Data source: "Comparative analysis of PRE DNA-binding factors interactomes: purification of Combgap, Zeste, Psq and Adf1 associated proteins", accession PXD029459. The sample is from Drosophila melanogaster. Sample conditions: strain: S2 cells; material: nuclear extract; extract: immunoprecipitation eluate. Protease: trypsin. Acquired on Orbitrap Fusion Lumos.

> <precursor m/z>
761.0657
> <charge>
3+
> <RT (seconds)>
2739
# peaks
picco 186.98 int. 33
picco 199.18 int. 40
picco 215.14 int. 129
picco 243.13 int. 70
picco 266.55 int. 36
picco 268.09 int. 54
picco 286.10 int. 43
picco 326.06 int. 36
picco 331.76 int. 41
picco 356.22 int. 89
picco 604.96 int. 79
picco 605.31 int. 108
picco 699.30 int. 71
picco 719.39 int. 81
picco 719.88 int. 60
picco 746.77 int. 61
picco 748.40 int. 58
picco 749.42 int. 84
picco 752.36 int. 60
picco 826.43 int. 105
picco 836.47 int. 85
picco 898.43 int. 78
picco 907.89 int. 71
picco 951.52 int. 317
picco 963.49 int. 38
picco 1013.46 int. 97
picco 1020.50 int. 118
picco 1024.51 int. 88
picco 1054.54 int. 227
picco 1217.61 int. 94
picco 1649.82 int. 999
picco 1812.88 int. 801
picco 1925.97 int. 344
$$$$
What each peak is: 951.52 (y9+), 1649.82 (y15+), 1812.88 (y16+ +Y), 1925.97 (y17+ +I), 963.49 (y17++), 243.13 (b2+ +EI), 356.22 (b3+ +I), 898.43 (y16-NH3++), 826.43 (b7-H2O+), 215.14 (a2+)
Best match: EIIIYPDDENKPPIGQGLNR - 90%
Mods: none
Error: +0.1 ppm
Explained intensity: 63%
Cleavages seen: 5 of 19
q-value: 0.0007
Source protein: Nuclear pore complex protein Nup98-Nup96 (Nup98-96, Q9VCH5)
Protein positions: 946-965
Order not shown by the fragments: E1-I2, P6-K11, P12-R20